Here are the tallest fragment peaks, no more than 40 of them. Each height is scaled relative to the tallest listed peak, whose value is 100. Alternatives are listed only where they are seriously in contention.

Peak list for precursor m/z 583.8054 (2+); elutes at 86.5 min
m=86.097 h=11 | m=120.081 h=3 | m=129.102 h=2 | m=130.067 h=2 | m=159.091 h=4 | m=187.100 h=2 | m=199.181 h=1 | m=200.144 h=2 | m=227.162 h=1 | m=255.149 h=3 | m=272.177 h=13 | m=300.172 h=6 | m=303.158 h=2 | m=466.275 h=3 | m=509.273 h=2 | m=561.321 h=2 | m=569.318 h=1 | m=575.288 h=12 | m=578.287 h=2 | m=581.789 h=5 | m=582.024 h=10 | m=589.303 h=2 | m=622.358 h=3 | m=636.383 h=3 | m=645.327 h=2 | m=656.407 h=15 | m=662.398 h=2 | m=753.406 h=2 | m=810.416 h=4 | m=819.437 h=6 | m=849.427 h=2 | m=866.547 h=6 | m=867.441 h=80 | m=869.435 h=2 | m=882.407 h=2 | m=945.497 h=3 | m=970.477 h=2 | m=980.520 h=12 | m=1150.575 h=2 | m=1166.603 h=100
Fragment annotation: 509.273 (y4), 622.358 (y5 +L), 753.406 (y6 +M), 810.416 (y7 +G), 867.441 (y8 +G), 980.520 (y9 +L), 300.172 (b2 +WL), 129.102 (y1-H2O), 849.427 (y8-H2O), 272.177 (a2), 575.288 (precursor-NH3²⁺), 1166.603 (precursor), 86.097 (immonium L/I), 120.081 (immonium F), 159.091 (immonium W)
Proposed peptide: WLGGMLTNFK, 99%
Calculated monoisotopic mass: 1165.5954 Da
Mass error: +0.7 ppm
Intensity explained: 76%
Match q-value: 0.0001
Protein's organism: Pseudomonas fluorescens
Order not fixed by the main ion series: T7-K10

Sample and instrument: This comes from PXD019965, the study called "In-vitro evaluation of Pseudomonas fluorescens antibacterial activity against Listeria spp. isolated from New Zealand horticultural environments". Sampled organism(s): Pseudomonas fluorescens. The protease here was trypsin. MS/MS acquired on TripleTOF 6600.